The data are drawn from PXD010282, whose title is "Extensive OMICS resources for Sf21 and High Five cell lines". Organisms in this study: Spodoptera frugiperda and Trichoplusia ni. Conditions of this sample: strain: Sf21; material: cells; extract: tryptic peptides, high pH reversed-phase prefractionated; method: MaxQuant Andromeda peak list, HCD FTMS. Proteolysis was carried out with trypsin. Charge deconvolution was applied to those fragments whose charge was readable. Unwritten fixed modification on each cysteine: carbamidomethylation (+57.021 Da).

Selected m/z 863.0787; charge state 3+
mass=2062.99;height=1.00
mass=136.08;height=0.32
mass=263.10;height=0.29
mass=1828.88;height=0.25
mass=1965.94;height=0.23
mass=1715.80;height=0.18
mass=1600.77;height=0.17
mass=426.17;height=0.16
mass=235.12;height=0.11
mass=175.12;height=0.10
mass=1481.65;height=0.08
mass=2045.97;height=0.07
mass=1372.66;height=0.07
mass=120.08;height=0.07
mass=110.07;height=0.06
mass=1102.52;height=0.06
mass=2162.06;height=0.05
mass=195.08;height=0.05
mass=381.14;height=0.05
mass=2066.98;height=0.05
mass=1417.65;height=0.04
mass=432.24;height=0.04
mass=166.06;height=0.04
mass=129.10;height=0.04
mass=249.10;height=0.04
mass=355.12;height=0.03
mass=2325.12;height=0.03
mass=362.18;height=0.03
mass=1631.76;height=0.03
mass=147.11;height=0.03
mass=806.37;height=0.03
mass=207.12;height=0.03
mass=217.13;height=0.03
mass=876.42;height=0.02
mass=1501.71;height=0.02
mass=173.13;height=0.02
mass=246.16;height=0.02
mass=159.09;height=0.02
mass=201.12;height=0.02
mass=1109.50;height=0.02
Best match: DFYVPHIDVENRPESEVEAWR (confident, 99%)
PTMs: none
Molecular formula: C116H167N31O37
Theoretical neutral mass: 2586.2139 Da
Mass error: +0.1 ppm
Explained intensity: 84%
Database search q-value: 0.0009
Source protein: RNA helicase (LOC118273073, A0A9R0D9X5)
Protein's organism: Spodoptera frugiperda
Observed mass: 2586.214 Da
Residues whose order the peaks leave open: D1-F2, N11-R12, P13-E14, S15-E18, A19-W20
What each peak is:
mass=2062.99;height=1.00 [y17]
mass=136.08;height=0.32 [Y immonium]
mass=263.10;height=0.29 [b2]
mass=1828.88;height=0.25 [y15]
mass=1965.94;height=0.23 [y16]
mass=1715.80;height=0.18 [y14]
mass=1600.77;height=0.17 [y13]
mass=426.17;height=0.16 [b3]
mass=235.12;height=0.11 [int. PH]
mass=175.12;height=0.10 [y1]
mass=1481.65;height=0.08 [none]
mass=2045.97;height=0.07 [y17-17]
mass=1372.66;height=0.07 [y11]
mass=120.08;height=0.07 [F immonium]
mass=110.07;height=0.06 [H immonium]
mass=1102.52;height=0.06 [y9]
mass=2162.06;height=0.05 [y18]
mass=195.08;height=0.05 [none]
mass=381.14;height=0.05 [none]
mass=2066.98;height=0.05 [none]
mass=1417.65;height=0.04 [none]
mass=432.24;height=0.04 [y3]
mass=166.06;height=0.04 [none]
mass=129.10;height=0.04 [none]
mass=249.10;height=0.04 [none]
mass=355.12;height=0.03 [none]
mass=2325.12;height=0.03 [y19]
mass=362.18;height=0.03 [none]
mass=1631.76;height=0.03 [none]
mass=147.11;height=0.03 [none]
mass=806.37;height=0.03 [none]
mass=207.12;height=0.03 [int. PH-28]
mass=217.13;height=0.03 [none]
mass=876.42;height=0.02 [y7]
mass=1501.71;height=0.02 [y12]
mass=173.13;height=0.02 [none]
mass=246.16;height=0.02 [none]
mass=159.09;height=0.02 [W immonium]
mass=201.12;height=0.02 [none]
mass=1109.50;height=0.02 [none]